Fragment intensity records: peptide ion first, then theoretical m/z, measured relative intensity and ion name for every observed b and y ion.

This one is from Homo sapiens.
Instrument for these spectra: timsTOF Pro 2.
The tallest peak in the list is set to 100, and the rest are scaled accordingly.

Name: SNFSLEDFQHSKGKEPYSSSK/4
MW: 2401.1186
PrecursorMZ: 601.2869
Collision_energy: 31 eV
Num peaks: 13
286.140 69 y5²⁺
571.272 58 y5
668.325 51 y6
731.868 73 y13²⁺
739.339 100 b13²⁺
797.368 76 y7
805.402 95 y14²⁺
862.916 57 y15²⁺
927.437 98 y16²⁺
982.484 37 y9
983.979 63 y17²⁺
1110.579 67 y10
1197.611 60 y11

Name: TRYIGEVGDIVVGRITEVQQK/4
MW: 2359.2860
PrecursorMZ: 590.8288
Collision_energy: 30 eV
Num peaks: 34
275.171 19 y2
360.687 12 b6²⁺
403.230 11 y3
410.222 4 b7²⁺
421.219 18 b3
438.732 18 b8²⁺
496.246 19 b9²⁺
502.298 10 y4
529.801 42 y9²⁺
534.303 14 b4
552.788 15 b10²⁺
579.336 19 y10²⁺
591.325 17 b5
602.322 10 b11²⁺
628.870 36 y11²⁺
631.341 1 y5
680.367 11 b13²⁺
685.412 6 y12²⁺
720.367 100 b6
732.389 17 y6
742.925 14 y13²⁺
758.418 10 b14²⁺
771.436 28 y14²⁺
819.436 16 b7
820.970 11 y15²⁺
845.473 8 y7
876.457 3 b8
885.491 7 y16²⁺
970.544 5 y18²⁺
991.484 11 b9
1058.595 7 y9
1104.568 9 b10
1157.664 9 y10
1203.637 2 b11

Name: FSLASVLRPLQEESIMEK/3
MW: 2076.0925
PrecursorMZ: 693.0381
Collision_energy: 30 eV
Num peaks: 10
348.192 95 b3
419.229 43 b4
506.261 80 b5
680.350 75 y11²⁺
736.893 53 y12²⁺
786.427 57 y13²⁺
829.943 99 y14²⁺
865.461 90 y15²⁺
922.003 100 y16²⁺
965.519 65 y17²⁺

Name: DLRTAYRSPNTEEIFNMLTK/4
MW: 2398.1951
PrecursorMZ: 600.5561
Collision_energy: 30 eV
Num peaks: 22
248.160 22 y2
361.245 17 y3
482.254 24 b8²⁺
486.267 26 b4
492.285 27 y4
498.265 31 y8²⁺
587.802 34 b10²⁺
606.328 24 y5
613.310 15 y10²⁺
638.326 37 b11²⁺
702.847 26 b12²⁺
753.396 100 y6
767.368 33 b13²⁺
823.910 19 b14²⁺
840.425 16 y14²⁺
866.480 22 y7
897.444 22 b15²⁺
957.475 24 y16²⁺
963.501 10 b8
995.523 11 y8
1019.986 9 b17²⁺
1124.566 14 y9

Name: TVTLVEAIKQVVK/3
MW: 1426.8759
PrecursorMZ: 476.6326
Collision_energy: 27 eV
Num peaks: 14
345.250 28 y3
393.266 77 y7²⁺
415.255 40 b4
473.308 50 y4
507.321 53 y9²⁺
542.324 53 b10²⁺
563.863 47 y10²⁺
601.403 21 y5
614.387 94 y11²⁺
641.392 23 b12²⁺
714.487 100 y6
785.524 28 y7
914.567 28 y8
1013.635 53 y9